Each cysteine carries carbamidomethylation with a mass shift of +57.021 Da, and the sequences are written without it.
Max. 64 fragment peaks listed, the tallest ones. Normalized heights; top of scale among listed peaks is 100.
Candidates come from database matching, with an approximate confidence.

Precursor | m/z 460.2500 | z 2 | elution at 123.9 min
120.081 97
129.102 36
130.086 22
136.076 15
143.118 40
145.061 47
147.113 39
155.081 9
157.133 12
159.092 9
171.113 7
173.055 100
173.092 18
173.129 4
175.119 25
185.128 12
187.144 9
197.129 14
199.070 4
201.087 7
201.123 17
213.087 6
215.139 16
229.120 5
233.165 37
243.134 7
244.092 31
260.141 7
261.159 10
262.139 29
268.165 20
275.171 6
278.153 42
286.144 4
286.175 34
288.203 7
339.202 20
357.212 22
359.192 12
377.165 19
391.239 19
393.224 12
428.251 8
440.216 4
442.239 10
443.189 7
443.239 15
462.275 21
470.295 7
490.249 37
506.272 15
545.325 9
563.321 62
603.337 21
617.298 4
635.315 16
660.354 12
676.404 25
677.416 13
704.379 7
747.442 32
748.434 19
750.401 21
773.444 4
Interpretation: [+43.0058]-EAITAIMK
Confidence in the match: high
Formula: C39H70N10O13S
Bond coverage: 7 of 7
Protein: Zinc finger protein 638 (ZNF638, Q14966)
Observed mass: 918.485 Da
Explained peaks: 129.102 = y1-H2O, 130.086 = y1-NH3, 145.061 = a1, 147.113 = y1, 173.055 = b1, 244.092 = b2, 260.141 = y2-H2O, 268.165 = int AIT-H2O, 278.153 = y2, 286.175 = int AIT, 357.212 = int AITA, 391.239 = y3, 440.216 = b4-H2O, 462.275 = y4, 563.321 = y5, 676.404 = y6, 747.442 = y7

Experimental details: Organism of origin: Homo sapiens. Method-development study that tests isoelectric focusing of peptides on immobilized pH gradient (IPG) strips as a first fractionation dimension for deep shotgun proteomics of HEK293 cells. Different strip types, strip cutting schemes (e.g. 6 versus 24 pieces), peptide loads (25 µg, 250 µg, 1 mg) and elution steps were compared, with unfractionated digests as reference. Conditions of this sample: run type: fraction series; strain: HEK293; material: cells; dose: 250 µg peptide; fraction: 02. Proteolysis: trypsin. Peptides were fragmented with HCD.